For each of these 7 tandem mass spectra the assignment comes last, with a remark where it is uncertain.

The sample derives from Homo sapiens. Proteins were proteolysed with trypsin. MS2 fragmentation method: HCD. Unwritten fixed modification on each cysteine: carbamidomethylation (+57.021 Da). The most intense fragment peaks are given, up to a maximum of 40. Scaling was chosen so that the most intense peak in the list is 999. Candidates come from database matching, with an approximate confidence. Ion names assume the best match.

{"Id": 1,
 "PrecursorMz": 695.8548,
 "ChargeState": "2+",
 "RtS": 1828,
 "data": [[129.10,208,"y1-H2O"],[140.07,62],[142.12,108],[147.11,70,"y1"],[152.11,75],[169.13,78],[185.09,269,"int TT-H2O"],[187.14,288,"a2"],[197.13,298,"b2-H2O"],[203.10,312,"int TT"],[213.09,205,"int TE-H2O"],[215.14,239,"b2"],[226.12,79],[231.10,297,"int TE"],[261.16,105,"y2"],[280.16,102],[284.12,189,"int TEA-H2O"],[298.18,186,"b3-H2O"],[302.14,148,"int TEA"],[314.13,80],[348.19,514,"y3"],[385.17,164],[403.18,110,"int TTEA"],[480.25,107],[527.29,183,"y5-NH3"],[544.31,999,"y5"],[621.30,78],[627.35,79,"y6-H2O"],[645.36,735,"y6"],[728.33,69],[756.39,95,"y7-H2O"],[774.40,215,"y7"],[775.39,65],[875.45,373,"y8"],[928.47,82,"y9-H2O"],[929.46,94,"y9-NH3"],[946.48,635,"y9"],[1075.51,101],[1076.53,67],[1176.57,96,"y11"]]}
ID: LTTEATQ[Deamidated]TPVSNK
Confidence: near certain
Other possibilities: none found

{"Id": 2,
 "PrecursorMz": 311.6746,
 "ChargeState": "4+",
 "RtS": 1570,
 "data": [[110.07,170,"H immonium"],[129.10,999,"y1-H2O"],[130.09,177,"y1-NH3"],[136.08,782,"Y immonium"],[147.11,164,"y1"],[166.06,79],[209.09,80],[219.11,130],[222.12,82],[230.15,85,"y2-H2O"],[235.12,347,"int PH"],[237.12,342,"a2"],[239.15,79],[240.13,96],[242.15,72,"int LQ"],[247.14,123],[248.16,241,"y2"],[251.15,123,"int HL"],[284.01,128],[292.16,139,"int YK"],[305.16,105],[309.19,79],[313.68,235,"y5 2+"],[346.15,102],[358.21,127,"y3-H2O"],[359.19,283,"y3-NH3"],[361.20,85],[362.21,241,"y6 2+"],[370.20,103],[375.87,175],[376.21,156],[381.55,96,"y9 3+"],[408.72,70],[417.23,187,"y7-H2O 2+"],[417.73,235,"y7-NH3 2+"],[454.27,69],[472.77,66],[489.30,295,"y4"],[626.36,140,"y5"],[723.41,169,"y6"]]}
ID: TYKQPHLQTK
Confidence: near certain
Other possibilities: none found

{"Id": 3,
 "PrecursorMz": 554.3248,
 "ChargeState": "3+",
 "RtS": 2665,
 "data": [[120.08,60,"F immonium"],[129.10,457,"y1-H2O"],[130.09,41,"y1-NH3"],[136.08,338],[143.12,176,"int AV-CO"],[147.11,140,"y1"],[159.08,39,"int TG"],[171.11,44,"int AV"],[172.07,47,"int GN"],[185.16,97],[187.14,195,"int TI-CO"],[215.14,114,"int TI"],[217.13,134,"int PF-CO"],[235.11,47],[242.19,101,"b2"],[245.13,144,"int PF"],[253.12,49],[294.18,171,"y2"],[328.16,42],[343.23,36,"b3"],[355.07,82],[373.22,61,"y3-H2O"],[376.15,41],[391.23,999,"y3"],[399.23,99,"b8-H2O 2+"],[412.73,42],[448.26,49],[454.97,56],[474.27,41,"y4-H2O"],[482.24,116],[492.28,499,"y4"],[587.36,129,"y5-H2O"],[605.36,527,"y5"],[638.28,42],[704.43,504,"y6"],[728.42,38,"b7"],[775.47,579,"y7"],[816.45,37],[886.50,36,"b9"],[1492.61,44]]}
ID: LKTITGNSAAVITPFK
Confidence: near certain
Other possibilities: none found

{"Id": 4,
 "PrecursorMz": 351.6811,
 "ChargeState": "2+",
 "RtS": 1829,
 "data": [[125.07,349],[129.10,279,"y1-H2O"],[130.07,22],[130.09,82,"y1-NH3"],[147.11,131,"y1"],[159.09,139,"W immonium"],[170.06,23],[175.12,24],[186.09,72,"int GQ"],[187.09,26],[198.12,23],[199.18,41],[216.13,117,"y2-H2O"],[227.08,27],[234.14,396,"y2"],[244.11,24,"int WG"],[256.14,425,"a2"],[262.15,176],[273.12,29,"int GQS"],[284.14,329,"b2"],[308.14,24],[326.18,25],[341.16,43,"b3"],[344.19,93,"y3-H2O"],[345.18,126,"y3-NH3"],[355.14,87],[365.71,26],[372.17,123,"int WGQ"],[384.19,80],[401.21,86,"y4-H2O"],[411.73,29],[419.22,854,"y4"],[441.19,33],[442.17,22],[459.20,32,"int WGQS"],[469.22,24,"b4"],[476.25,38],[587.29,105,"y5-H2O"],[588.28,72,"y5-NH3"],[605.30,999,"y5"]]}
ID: PWGQSK
Confidence: near certain
Other possibilities: none found

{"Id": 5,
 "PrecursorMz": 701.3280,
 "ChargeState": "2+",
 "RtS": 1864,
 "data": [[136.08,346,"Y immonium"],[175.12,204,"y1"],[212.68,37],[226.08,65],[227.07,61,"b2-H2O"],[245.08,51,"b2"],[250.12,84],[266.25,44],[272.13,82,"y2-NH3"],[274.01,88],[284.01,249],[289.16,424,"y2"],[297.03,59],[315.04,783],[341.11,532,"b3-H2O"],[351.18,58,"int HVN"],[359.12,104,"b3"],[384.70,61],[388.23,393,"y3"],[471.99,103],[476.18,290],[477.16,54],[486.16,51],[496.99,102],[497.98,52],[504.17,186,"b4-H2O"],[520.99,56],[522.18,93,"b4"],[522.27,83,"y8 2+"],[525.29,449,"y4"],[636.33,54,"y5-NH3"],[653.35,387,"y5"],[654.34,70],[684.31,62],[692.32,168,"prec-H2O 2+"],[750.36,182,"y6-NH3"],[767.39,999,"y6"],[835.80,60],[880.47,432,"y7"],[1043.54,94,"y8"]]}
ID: EN[Deamidated]NYLNQHVNR
Confidence: likely
Other possibilities: ENN[Deamidated]YLNQHVNR - long shot
The peaks do not settle the modification site.

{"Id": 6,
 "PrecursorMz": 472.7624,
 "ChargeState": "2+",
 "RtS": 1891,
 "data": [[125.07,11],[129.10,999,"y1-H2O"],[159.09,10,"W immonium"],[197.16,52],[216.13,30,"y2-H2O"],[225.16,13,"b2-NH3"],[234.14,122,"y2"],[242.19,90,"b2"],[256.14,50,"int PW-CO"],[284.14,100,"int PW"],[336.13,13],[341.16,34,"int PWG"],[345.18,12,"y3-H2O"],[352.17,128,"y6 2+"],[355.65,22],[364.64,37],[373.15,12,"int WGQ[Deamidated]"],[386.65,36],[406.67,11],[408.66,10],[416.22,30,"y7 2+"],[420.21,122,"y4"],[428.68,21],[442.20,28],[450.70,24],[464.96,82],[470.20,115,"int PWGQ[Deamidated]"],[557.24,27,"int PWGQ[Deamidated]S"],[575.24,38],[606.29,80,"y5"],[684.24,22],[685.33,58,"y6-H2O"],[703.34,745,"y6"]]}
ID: LKPWGQ[Deamidated]SK
Confidence: near certain
Other possibilities: none found

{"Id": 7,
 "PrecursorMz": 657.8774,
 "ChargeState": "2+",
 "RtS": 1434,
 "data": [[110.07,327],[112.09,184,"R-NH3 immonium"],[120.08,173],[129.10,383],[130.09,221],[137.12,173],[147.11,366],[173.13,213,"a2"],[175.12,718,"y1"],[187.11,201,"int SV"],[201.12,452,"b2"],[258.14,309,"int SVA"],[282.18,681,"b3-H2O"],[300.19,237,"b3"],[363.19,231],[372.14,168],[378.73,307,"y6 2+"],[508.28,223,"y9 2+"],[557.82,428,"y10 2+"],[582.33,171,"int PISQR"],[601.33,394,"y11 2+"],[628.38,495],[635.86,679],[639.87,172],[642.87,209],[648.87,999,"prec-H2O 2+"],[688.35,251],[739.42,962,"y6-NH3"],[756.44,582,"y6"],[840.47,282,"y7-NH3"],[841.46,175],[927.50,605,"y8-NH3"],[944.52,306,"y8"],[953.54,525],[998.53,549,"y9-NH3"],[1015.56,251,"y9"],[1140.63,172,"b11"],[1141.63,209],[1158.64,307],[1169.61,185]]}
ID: LSVASTPISQRR
Confidence: near certain
Other possibilities: none found